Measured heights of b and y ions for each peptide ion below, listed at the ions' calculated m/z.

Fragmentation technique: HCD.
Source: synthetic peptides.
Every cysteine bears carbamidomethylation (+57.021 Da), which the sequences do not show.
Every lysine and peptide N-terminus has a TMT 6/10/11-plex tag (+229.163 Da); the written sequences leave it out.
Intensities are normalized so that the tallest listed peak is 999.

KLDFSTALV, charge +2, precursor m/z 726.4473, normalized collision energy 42
118.086 37 y1+
231.170 203 y2+
481.807 351 b4++
525.323 999 b5++
575.847 851 b6++
587.428 148 b1+
611.366 296 b7++
667.908 37 b8++
700.512 37 b2+
815.539 240 b3+
962.608 55 b4+
1049.640 92 b5+
1150.687 55 b6+
1221.724 37 b7+

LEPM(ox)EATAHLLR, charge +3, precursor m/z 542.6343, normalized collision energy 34
175.119 200 y1+
269.677 200 y4++
288.203 100 y2+
305.195 80 y5++
343.254 140 b1+
355.719 90 y6++
401.287 190 y3+
455.759 20 y8++
472.297 999 b2+
538.346 370 y4+
569.350 130 b3+
577.803 40 y10++
609.383 320 y5+
613.308 10 b9++
710.431 480 y6+
716.385 170 b4+
781.468 260 y7+
845.428 80 b5+
910.510 120 y8+
916.465 20 b6+
1017.512 10 b7+
1088.550 20 b8+

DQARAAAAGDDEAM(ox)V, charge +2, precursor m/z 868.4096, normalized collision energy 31
265.122 190 y2+
336.159 40 y3+
345.197 230 b1+
457.256 30 b7++
473.256 40 b2+
492.775 40 b8++
521.286 20 b9++
544.293 20 b3+
578.799 729 b10++
580.228 20 y5+
636.312 999 b11++
700.394 30 b4+
700.834 519 b12++
736.352 789 b13++
752.277 10 y7+
809.870 679 b14++
823.314 20 y8+
842.468 60 b6+
894.351 20 y9+
913.505 50 b7+
984.542 50 b8+
1156.591 60 b10+
1271.618 60 b11+
1391.622 40 y14+
1400.660 70 b12+
1471.698 80 b13+

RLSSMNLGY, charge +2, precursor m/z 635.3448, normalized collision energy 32
182.081 240 y1+
239.103 220 y2+
337.213 20 b4++
352.187 40 y3+
386.271 40 b1+
402.734 60 b5++
459.755 999 b6++
499.355 20 b2+
516.297 380 b7++
544.808 569 b8++
586.387 30 b3+
673.419 50 b4+
804.460 120 b5+
918.503 609 b6+
1031.587 100 b7+
1088.608 130 b8+

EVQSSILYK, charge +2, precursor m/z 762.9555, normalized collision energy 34
359.213 999 b1+
376.276 709 y1+
458.281 599 b2+
539.339 679 y2+
586.340 490 b3+
652.423 599 y3+
673.372 270 b4+
760.404 490 b5+
765.507 200 y4+
852.539 220 y5+
873.488 440 b6+
939.571 330 y6+
986.572 420 b7+
1067.630 220 y7+
1149.635 120 b8+
1166.698 170 y8+

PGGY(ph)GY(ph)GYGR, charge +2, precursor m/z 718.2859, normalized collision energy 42
175.119 899 y1+
232.140 999 y2+
384.244 190 b2+
395.204 170 y3+
441.266 210 b3+
452.225 180 y4+
684.296 150 b4+
741.317 280 b5+
752.276 100 y6+
984.347 130 b6+
995.306 50 y7+
1041.368 180 b7+
1052.328 50 y8+
1109.349 100 y9+

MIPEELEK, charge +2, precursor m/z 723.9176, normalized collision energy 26
361.211 390 b1+
376.276 150 y1+
474.295 869 b2+
487.274 40 y6++
505.318 50 y2+
543.816 50 y7++
618.402 80 y3+
700.390 50 b4+
747.445 70 y4+
829.433 70 b5+
876.488 30 y5+
942.517 30 b6+
973.540 999 y6+
1071.559 80 b7+
1086.624 150 y7+

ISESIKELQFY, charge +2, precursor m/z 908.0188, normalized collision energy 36
182.081 60 y1+
329.150 50 y2+
343.254 390 b1+
430.286 150 b2+
558.855 280 b6++
559.329 290 b3+
623.376 949 b7++
646.361 310 b4+
679.918 599 b8++
743.948 999 b9++
759.445 200 b5+
817.482 230 b10++
1056.593 130 y6+
1116.703 60 b6+
1169.677 40 y7+
1245.745 60 b7+
1256.709 80 y8+
1358.830 40 b8+
1385.751 30 y9+
1472.783 170 y10+
1486.888 10 b9+

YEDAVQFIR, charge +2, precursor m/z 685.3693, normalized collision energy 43
175.119 989 y1+
288.203 150 y2+
393.234 230 b1+
435.271 130 y3+
522.276 180 b2+
563.330 90 y4+
637.303 999 b3+
662.398 60 y5+
708.340 999 b4+
733.436 759 y6+
807.409 549 b5+
848.462 150 y7+
935.467 360 b6+
977.505 110 y8+
1082.536 50 b7+

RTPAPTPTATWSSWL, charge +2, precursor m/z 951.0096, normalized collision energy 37
318.181 340 y2+
386.271 190 b1+
487.319 100 b2+
526.309 330 b8++
561.827 509 b9++
612.351 999 b10++
655.409 310 b4+
705.391 500 b11++
748.907 589 b12++
792.423 420 b13++
853.509 300 b6+
885.462 90 b14++
950.562 120 b7+
1051.610 90 b8+
1122.647 130 b9+
1223.695 190 b10+
1409.774 40 b11+
1583.838 40 b13+

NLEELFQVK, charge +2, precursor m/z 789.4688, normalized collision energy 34
344.213 589 b1+
376.276 999 y1+
457.297 350 b2+
475.344 480 y2+
586.340 549 b3+
603.403 420 y3+
715.382 699 b4+
750.471 549 y4+
828.466 639 b5+
863.555 350 y5+
975.535 320 b6+
992.598 300 y6+
1103.593 410 b7+
1121.640 270 y7+
1202.662 290 b8+
1234.724 180 y8+

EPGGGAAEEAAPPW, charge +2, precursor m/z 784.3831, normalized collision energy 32
205.097 30 y1+
302.150 380 y2+
359.213 90 b1+
399.203 999 y3+
470.240 10 y4+
513.287 10 b3+
570.308 20 b4+
627.330 10 b5+
698.367 70 b6+
769.404 70 b7+
898.447 40 b8+
1027.489 70 b9+
1098.526 170 b10+
1169.564 260 b11+

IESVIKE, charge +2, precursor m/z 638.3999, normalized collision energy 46
343.254 430 b1+
472.297 749 b2+
505.318 360 y2+
559.329 999 b3+
618.402 250 y3+
658.397 669 b4+
771.481 220 b5+
804.503 170 y5+
933.545 110 y6+

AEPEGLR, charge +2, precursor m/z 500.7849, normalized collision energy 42
175.119 999 y1+
288.203 50 y2+
301.207 320 b1+
345.224 420 y3+
430.250 709 b2+
527.303 60 b3+
571.320 589 y5+
656.345 210 b4+
700.362 80 y6+
713.367 430 b5+